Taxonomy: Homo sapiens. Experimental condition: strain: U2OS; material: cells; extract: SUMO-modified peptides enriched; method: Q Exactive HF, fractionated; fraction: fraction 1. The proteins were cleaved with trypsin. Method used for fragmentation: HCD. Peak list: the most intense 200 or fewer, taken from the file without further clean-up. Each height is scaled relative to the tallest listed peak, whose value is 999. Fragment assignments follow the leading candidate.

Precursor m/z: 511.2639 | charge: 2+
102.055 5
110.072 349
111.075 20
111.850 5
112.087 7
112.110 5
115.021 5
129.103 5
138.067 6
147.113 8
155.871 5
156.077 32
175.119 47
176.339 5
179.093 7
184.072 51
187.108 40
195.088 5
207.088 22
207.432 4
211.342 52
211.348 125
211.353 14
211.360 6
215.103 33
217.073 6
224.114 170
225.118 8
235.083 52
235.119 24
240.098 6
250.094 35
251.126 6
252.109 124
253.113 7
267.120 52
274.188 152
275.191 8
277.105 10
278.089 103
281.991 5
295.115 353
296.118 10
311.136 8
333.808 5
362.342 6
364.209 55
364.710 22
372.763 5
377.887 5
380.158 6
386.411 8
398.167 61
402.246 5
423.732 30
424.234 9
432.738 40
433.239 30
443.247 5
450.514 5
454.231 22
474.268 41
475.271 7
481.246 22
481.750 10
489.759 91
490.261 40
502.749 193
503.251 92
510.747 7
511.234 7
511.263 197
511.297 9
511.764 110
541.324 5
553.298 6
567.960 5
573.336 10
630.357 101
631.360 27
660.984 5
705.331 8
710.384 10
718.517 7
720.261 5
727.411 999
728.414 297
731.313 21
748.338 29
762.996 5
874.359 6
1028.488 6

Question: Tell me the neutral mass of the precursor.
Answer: The value is 1020.513 Da, the product of (m/z − 1.00728) and 2.

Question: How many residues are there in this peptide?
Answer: 9 residues in total.

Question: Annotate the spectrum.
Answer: 175.119 y1+ +R, 274.188 y2+ +V, 474.268 y4+ +AE, 573.336 y5+ +V, 630.357 y6+ +G, 727.411 y7+ +P, 364.209 y7++, 432.738 y8++ +H, 295.115 b2+ +(+43.01)-NH, 748.338 b7+, 710.384 y7-NH3+, 423.732 y8-H2O++, 277.105 b2-H2O+, 278.089 b2-NH3+, 731.313 b7-NH3+, 267.120 a2+, 502.749 parent-NH3++, 511.263 parent++, 235.119 internal-HP, 454.231 internal-PGVAE, 553.298 internal-PGVAEV, 102.055 imm. E, 110.072 imm. H, 112.087 imm. R-NH3, 111.075 imm. H iso1, 275.191 y2+ iso1, 296.118 b2+ iso1, 364.710 y7++ iso1, 424.234 y8-H2O++ iso1, 433.239 y8++ iso1, 475.271 y4+ iso1, 503.251 parent-NH3++ iso1, 511.764 parent++ iso1, 631.360 y6+ iso1, 728.414 y7+ iso1

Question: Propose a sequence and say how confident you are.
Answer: (+43.01)-NHPGVAEVR
Estimated probability: 99%
Lower-ranked matches: -

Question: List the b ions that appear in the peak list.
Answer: b2 and b7.

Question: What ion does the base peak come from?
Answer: The peak at m/z 727.411 is assigned to y7+, which represents the last 7 residues (PGVAEVR), charge 1+.

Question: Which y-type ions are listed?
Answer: y1, y2, y4, y5, y6, y7 and y8.

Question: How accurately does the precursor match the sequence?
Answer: The calculated m/z is 511.2623, so the error is +3.1 ppm.